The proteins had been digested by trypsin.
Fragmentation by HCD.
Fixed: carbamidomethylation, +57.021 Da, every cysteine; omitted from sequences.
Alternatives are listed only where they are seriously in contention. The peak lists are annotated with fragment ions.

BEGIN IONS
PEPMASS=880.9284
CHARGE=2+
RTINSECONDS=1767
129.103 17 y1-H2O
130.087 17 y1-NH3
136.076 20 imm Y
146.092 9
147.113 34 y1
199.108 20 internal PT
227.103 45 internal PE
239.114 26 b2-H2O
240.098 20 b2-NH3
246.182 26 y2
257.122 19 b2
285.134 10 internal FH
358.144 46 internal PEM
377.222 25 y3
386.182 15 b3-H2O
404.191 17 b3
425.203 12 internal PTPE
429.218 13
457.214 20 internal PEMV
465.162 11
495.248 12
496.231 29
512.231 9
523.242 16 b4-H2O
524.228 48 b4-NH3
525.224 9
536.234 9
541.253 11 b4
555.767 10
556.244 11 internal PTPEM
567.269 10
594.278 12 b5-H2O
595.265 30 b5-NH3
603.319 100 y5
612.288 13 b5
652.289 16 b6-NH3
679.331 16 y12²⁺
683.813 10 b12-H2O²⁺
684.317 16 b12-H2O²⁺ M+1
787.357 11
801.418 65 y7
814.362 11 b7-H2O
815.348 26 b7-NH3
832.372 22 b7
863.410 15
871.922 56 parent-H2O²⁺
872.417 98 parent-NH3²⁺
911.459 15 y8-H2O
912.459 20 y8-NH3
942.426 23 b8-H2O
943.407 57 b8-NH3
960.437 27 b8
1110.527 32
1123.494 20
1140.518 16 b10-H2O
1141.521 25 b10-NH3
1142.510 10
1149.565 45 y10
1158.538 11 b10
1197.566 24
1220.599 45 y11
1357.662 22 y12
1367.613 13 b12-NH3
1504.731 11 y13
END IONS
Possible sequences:
  QQFHAGYQPTPEMVK - 99%
Theoretical neutral mass: 1759.8352 Da
Explained intensity: 85%
Backbone bonds with an ion: 10 of 14
Precursor neutral mass: 1759.842 Da
Stretches of unproven order: G6-Y7, P9-T10, P11-E12